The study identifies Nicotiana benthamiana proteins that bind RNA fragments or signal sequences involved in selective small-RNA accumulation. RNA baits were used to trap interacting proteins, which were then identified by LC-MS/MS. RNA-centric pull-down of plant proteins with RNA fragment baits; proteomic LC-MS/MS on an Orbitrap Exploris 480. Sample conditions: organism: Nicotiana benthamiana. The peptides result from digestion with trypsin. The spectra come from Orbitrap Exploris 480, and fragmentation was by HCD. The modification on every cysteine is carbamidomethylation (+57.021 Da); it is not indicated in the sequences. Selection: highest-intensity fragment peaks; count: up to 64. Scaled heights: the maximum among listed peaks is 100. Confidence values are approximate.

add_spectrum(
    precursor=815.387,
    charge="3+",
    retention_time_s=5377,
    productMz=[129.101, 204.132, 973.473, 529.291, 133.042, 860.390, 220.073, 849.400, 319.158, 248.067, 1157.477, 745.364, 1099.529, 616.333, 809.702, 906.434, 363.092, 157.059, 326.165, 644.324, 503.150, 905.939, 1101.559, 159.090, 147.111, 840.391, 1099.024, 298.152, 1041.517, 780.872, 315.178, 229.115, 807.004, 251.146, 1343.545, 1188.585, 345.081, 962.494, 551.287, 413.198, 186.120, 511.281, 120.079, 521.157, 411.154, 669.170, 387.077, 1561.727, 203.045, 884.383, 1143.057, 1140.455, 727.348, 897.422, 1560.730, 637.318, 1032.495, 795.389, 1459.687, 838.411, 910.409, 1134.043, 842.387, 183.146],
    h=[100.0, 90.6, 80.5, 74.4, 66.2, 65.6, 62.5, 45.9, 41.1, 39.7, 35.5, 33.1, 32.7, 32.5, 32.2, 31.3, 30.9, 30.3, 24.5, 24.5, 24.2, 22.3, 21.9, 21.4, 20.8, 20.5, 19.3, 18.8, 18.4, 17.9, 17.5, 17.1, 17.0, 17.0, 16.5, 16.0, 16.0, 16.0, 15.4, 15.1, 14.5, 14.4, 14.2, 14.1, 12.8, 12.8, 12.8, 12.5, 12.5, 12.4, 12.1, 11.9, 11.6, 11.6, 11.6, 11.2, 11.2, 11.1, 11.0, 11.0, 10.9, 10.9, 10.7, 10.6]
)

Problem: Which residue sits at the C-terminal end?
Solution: Lysine, K.

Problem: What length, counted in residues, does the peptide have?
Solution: Residues: 22.

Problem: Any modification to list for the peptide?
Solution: No, none to report.

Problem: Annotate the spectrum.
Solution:
- y1 +K, 147.111
- y2 +G, 204.132
- y3 +D, 319.158
- y5 +PL, 529.291
- y7 +ES, 745.364
- y8 +D, 860.390
- y9 +I, 973.473
- y10 +K, 1101.559
- y10(2+), 551.287
- y11(2+) +W, 644.324
- y13 +GD, 1459.687
- y14 +T, 1560.730
- y14(2+), 780.872
- y15(2+) +H, 849.400
- y16(2+) +L, 905.939
- y19(2+) +GTI, 1041.517
- y20(2+) +D, 1099.024
- b2 +CS, 248.067
- b3 +D, 363.092
- b5 +GT, 521.157
- b8 +ILH, 884.383
- b11 +TGD, 1157.477
- b12 +W, 1343.545
- y1-18, 129.101
- y2-18, 186.120
- y5-18, 511.281
- y7-18, 727.348
- y8-18, 842.387
- y15-18(2+), 840.391
- y16-17(2+), 897.422
- b3-18, 345.081
- b5-18, 503.150
- a1, 133.042
- a2, 220.073
- precursor-17(3+), 809.702
- int ID, 229.115
- int LH, 251.146
- int WK, 315.178
- int PLD, 326.165
- int HTGD, 411.154
- int SPLD, 413.198
- Imm-W, 159.090
- y16(2+) 13C, 906.434
- y20(2+) 13C, 1099.529
- y14 13C, 1561.727

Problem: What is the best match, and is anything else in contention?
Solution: CSDGTILHTGDWKIDESPLDGK (very strong)